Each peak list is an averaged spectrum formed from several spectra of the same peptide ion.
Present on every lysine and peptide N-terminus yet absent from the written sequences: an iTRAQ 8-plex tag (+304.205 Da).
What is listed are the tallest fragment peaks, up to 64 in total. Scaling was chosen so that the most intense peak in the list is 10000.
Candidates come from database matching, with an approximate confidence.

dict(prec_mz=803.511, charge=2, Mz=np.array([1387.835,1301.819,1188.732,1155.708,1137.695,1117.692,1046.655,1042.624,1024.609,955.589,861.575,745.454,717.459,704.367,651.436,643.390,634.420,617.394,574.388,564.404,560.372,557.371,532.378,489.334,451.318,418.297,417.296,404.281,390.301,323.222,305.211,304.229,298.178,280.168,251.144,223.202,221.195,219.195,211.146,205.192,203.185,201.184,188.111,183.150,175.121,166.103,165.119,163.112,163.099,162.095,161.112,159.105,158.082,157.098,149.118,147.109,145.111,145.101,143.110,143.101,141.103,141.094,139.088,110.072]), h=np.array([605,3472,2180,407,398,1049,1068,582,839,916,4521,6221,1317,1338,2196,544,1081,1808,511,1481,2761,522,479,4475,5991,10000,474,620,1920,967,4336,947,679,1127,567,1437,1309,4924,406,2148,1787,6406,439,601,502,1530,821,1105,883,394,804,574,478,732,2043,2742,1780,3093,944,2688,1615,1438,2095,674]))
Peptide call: IAAGQPLSIK, probability 99%
Modified residues: only the fixed ones
Formula: C59[13C]14H128N18[15N]2O19
Theoretical neutral mass: 1605.0075 Da
Cleavages seen: 8 of 9
Annotation:
* 451.318 = y1 +K
* 564.404 = y2 +I
* 651.436 = y3 +S
* 861.575 = y5 +PL
* 1046.655 = y7 +GQ
* 1117.692 = y8 +A
* 1188.732 = y9 +A
* 418.297 = b1 +I
* 489.334 = b2 +A
* 560.372 = b3 +A
* 617.394 = b4 +G
* 745.454 = b5 +Q
* 955.589 = b7 +PL
* 1042.624 = b8 +S
* 1155.708 = b9 +I
* 1024.609 = b8-H2O
* 1137.695 = b9-H2O
* 390.301 = a1
* 532.378 = a3
* 717.459 = a5
* 183.150 = internal-PL-CO
* 211.146 = internal-PL
* 280.168 = internal-PLS-H2O
* 298.178 = internal-PLS
* 305.211 = intact tag

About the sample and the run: The specimen is from Escherichia coli. Fragmentation: HCD.